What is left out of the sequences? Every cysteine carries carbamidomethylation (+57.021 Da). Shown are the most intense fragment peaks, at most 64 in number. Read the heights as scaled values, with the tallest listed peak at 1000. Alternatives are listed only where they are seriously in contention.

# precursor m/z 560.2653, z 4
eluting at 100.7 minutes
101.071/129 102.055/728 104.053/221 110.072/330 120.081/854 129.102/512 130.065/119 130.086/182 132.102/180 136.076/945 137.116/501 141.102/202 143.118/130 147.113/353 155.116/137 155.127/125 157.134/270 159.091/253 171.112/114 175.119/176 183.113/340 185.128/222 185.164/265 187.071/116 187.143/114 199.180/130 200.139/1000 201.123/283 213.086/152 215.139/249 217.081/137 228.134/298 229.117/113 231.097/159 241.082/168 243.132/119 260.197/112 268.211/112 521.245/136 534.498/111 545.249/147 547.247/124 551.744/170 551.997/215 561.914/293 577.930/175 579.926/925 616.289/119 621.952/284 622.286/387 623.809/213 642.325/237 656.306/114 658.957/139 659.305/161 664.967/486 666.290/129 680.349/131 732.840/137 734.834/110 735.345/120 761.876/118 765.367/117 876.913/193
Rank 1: NLEEDDYLHKDTGETSMLK (high)
PTMs: none
Formula: C94H148N24O37S
Precursor error: +7.3 ppm
Bonds covered: 7 of 18
Ions assigned:
101.071/129 [none] 102.055/728 [immonium E] 104.053/221 [immonium M] 110.072/330 [immonium H] 120.081/854 [none] 129.102/512 [y1-H2O+] 130.065/119 [none] 130.086/182 [y1-NH3+] 132.102/180 [none] 136.076/945 [immonium Y] 137.116/501 [none] 141.102/202 [none] 143.118/130 [none] 147.113/353 [y1+] 155.116/137 [none] 155.127/125 [none] 157.134/270 [none] 159.091/253 [none] 171.112/114 [none] 175.119/176 [none] 183.113/340 [none] 185.128/222 [none] 185.164/265 [none] 187.071/116 [none] 187.143/114 [none] 199.180/130 [none] 200.139/1000 [a2+] 201.123/283 [none] 213.086/152 [none] 215.139/249 [none] 217.081/137 [none] 228.134/298 [b2+] 229.117/113 [none] 231.097/159 [none] 241.082/168 [none] 243.132/119 [none] 260.197/112 [y2+] 268.211/112 [none] 521.245/136 [none] 534.498/111 [none] 545.249/147 [none] 547.247/124 [none] 551.744/170 [none] 551.997/215 [none] 561.914/293 [none] 577.930/175 [none] 579.926/925 [none] 616.289/119 [none] 621.952/284 [none] 622.286/387 [none] 623.809/213 [y11++] 642.325/237 [none] 656.306/114 [none] 658.957/139 [none] 659.305/161 [none] 664.967/486 [none] 666.290/129 [none] 680.349/131 [y12++] 732.840/137 [none] 734.834/110 [none] 735.345/120 [none] 761.876/118 [y13++] 765.367/117 [none] 876.913/193 [y15++]

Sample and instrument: The biological source of the sample is Homo sapiens. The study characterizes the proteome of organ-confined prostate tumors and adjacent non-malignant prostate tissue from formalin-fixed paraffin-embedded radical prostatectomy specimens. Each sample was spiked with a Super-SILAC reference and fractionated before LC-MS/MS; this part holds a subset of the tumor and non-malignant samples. Sample details: material: prostate tissue (FFPE radical prostatectomy); extract: whole cell protein extract, SAX fractionated; method: Super-SILAC spike-in reference, Q Exactive. The digest was prepared with trypsin. Peptide fragmentation: HCD.